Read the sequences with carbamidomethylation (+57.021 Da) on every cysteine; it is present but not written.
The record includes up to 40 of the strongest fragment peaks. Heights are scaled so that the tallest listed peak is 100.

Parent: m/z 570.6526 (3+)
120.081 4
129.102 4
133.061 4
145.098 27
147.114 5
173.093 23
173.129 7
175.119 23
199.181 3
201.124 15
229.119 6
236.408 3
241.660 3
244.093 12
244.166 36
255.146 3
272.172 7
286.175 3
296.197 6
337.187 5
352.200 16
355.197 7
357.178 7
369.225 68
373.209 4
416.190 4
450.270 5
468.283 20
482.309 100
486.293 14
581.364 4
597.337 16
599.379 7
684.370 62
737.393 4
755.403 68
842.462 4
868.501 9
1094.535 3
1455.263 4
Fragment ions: [(175.119, "y1"), (272.172, "y2"), (369.225, "y3"), (482.309, "y4"), (241.660, "y4++"), (597.337, "y5"), (684.370, "y6"), (755.403, "y7"), (868.501, "y8"), (173.093, "b2"), (286.175, "b3"), (373.209, "b4"), (486.293, "b5"), (599.379, "b6"), (842.462, "b8"), (255.146, "y2-NH3"), (352.200, "y3-NH3"), (737.393, "y7-H2O"), (1094.535, "y10-NH3"), (355.197, "b4-H2O"), (468.283, "b5-H2O"), (581.364, "b6-H2O"), (145.098, "a2"), (173.129, "internal LS-CO"), (201.124, "internal LS"), (229.119, "internal ID"), (244.093, "internal DQ"), (357.178, "internal IDQ")]
Peptide candidates:
- TALSLIDQLASDLPPR	99%
Explained intensity: 87%; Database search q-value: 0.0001; Neutral mass: 1708.936 Da; Order not shown by the fragments: T1-A2, D7-Q8

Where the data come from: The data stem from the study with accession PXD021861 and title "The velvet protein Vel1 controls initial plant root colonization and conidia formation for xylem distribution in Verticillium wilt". The sample was prepared from Verticillium dahliae JR2. Sample conditions: strain: JR2; material: mycelium; medium: potato dextrose medium; time: 72 h growth; extract: GFP-Trap affinity pull-down. Protein cleavage by trypsin. Spectra were acquired on Q Exactive HF. Fragment peaks have been charge-reduced to 1+ wherever their charge could be determined.